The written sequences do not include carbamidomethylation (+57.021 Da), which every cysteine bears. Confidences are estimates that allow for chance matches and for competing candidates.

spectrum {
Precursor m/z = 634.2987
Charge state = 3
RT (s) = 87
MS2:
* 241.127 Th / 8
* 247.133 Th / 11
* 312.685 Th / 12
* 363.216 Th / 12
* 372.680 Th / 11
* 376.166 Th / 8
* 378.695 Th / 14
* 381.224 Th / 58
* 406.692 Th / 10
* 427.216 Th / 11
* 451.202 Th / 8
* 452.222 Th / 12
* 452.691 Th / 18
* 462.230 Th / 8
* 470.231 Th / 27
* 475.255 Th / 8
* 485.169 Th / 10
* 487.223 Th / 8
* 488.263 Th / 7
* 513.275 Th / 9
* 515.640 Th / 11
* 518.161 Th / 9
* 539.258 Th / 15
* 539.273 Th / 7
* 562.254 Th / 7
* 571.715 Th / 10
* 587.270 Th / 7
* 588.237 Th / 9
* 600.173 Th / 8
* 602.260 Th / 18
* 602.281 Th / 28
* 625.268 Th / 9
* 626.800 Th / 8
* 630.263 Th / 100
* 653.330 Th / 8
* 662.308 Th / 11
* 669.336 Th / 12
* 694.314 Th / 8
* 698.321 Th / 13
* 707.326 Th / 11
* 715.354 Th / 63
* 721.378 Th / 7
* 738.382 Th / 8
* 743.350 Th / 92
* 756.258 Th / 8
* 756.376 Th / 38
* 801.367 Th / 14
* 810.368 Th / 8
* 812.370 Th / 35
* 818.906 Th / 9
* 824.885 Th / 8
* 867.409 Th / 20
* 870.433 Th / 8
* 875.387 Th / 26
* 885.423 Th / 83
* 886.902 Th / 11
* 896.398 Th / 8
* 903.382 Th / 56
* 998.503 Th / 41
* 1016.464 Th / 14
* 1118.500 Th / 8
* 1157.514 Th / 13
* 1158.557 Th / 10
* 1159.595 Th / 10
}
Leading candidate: REPSCLCIESCKPHK [very high]
Modified residues: only the fixed ones
Precursor mass error: -0.6 ppm
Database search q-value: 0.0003
Identified fragments: b5 = 630.263 | b6 = 743.350 | y7 = 885.423 | a6 = 715.354 | y3 = 381.224 | b7 = 903.382 | y8 = 998.503 | y6 = 756.376 | b4 = 470.231 | a7 = 875.387 | y7-H2O = 867.409 | b8 = 1016.464 | y6++ = 378.695 | y3-H2O = 363.216 | b4-H2O = 452.222 | y11-H2O++ = 707.326 | y6-H2O = 738.382 | int. SCK = 376.166

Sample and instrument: Proteolytic enzyme: trypsin. Instrument for these spectra: timsTOF Pro.